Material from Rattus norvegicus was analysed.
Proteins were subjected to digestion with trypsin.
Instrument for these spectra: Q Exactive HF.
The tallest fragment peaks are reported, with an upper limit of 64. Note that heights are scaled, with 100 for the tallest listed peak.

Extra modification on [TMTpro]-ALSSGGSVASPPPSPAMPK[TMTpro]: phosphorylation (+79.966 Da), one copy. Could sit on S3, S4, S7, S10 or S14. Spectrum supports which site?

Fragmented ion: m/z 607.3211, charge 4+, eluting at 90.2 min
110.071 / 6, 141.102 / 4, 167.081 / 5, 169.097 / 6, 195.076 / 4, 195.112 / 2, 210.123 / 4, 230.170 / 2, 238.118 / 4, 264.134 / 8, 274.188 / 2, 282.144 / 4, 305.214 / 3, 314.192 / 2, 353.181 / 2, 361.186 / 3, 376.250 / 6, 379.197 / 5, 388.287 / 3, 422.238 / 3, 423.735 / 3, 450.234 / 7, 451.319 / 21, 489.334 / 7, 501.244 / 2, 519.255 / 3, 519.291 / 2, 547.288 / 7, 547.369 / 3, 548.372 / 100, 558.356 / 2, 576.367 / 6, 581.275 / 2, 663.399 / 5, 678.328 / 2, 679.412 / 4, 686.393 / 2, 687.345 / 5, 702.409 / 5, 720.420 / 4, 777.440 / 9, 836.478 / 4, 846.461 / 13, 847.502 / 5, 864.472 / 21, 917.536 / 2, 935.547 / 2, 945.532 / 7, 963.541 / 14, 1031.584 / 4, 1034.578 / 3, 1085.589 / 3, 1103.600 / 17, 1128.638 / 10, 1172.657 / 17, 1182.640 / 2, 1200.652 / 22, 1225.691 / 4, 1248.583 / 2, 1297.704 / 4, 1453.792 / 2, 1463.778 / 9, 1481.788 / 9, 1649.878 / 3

Judged by b7 at 864.472, b8 at 963.541 and b9 at 1034.578, the fit is to S10 and not to S7. y7 at 1031.584, y8 at 1128.638 and y9 at 1225.691 can be matched with the modification on S10, but not with it on S14. The ion evidence from b6 at 777.440, b7 at 864.472 and b8 at 963.541 matches a modified S10 and not a modification on S4. The modification sits at S10, so the peptide is [TMTpro]-ALSSGGSVAS[Phospho]PPPSPAMPK[TMTpro].

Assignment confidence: very high, 99%
Explained peaks:
* 141.102 = internal-PA-CO
* 169.097 = internal-PA
* 195.112 = internal-PP
* 264.134 = internal-PPS-H2O
* 282.144 = internal-PPS
* 305.214 = tag ion
* 353.181 = internal-PSPA
* 376.250 = b1
* 379.197 = internal-PPPS
* 450.234 = internal-PPSPA
* 451.319 = y1
* 489.334 = b2
* 547.288 = internal-PPPSPA
* 548.372 = y2
* 558.356 = b3-H2O
* 576.367 = b3
* 581.275 = internal-PPSPAM
* 663.399 = b4
* 679.412 = y3
* 702.409 = b5-H2O
* 720.420 = b5
* 777.440 = b6
* 836.478 = a7
* 846.461 = b7-H2O
* 847.502 = y5
* 864.472 = b7
* 935.547 = a8
* 945.532 = b8-H2O
* 963.541 = b8
* 1031.584 = y7
* 1034.578 = b9
* 1103.600 = b10-H3PO4
* 1128.638 = y8
* 1200.652 = b11-H3PO4
* 1225.691 = y9
* 1297.704 = b12-H3PO4
* 1481.788 = b14-H3PO4
* 1649.878 = b16-H3PO4